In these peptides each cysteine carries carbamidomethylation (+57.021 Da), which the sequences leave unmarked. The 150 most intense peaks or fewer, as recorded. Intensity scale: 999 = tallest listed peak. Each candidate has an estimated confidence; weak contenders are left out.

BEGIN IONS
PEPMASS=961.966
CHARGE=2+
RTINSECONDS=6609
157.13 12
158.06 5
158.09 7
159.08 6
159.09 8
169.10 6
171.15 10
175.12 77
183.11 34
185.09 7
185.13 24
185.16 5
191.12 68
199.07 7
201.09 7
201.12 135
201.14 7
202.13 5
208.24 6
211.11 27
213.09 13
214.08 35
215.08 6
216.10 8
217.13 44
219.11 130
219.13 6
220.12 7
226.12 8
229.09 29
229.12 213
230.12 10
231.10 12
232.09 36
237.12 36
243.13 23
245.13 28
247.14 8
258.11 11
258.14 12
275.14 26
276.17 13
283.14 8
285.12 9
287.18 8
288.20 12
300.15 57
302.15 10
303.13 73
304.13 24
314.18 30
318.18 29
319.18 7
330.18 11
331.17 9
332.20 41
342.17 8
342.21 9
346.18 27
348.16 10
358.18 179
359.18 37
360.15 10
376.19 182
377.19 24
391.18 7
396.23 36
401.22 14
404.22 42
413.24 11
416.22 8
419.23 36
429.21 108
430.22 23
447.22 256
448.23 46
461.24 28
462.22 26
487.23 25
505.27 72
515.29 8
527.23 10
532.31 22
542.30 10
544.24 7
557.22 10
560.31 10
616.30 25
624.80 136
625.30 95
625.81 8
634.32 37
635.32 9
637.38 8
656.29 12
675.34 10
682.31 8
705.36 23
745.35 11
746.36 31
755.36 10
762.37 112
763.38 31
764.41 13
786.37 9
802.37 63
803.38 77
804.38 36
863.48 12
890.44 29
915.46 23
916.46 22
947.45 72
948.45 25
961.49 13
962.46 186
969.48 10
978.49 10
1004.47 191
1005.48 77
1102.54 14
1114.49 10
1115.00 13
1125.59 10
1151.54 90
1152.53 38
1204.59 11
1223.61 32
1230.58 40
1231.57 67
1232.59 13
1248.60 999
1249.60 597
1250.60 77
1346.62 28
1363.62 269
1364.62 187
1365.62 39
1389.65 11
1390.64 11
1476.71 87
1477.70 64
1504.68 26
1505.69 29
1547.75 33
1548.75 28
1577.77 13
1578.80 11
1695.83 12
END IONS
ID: EVFALDPFGGQGAETGATR (99%)
Modifications: none
Calculated mass: 1921.9170 Da
Backbone bonds with an ion: 16 of 18
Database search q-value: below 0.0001
Protein: Uncharacterized protein (SPO3324, Q5LN88)
Residues: 315-333
Observed mass: 1921.917 Da
Fragment matches: internal AL-CO at 157.13 | y1-NH3 at 158.09 | internal TG at 159.08 | y1 at 175.12 | internal DP-CO at 185.09 | internal AL at 185.13 | internal FA-CO at 191.12 | internal AE at 201.09 | a2 at 201.12 | a2 iso1 at 202.13 | b2-H2O at 211.11 | internal DP at 213.09 | internal PF-CO at 217.13 | internal FA at 219.11 | internal FA iso1 at 220.12 | b2 at 229.12 | b2 iso1 at 230.12 | internal ET at 231.10 | internal PF at 245.13 | internal VF at 247.14 | internal GAE at 258.11 | y2 at 276.17 | internal ALD at 300.15 | internal PFG at 302.15 | internal VFA at 318.18 | internal VFA iso1 at 319.18 | y3-NH3 at 330.18 | internal FAL at 332.20 | b3-H2O at 358.18 | b3-H2O iso1 at 359.18 | internal DPF at 360.15 | b3 at 376.19 | b3 iso1 at 377.19 | y4 at 404.22 | a4 at 419.23 | b4-H2O at 429.21 | b4-H2O iso1 at 430.22 | b4 at 447.22 | b4 iso1 at 448.23 | internal PFGGQ at 487.23 | y5 at 505.27 | a5 at 532.31 | b5 at 560.31 | y6-H2O at 616.30 | y13++ at 624.80 | y13++ iso1 at 625.30 | y6 at 634.32 | y6 iso1 at 635.32 | y14++ at 682.31 | y7 at 705.36 | y8-NH3 at 745.35 | y8 at 762.37 | y8 iso1 at 763.38 | y9 at 890.44 | y10 at 947.45 | y10 iso1 at 948.45 | y11 at 1004.47 | y11 iso1 at 1005.48 | y12 at 1151.54 | y13-H2O at 1230.58 | y13-NH3 at 1231.57 | y13-NH3 iso1 at 1232.59 | y13 at 1248.60 | y13 iso1 at 1249.60 | y13 iso2 at 1250.60 | y14 at 1363.62 | y14 iso1 at 1364.62 | y14 iso2 at 1365.62 | y15 at 1476.71 | y15 iso1 at 1477.70 | y16 at 1547.75 | y16 iso1 at 1548.75

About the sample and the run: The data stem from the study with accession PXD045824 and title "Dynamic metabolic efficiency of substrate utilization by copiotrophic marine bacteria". Species in the dataset: Alteromonas macleodii and Ruegeria pomeroyi DSS-3. Sample details: strain: DSS-3; material: cells; medium: acetate. Digested with trypsin. MS/MS acquired on Orbitrap Fusion.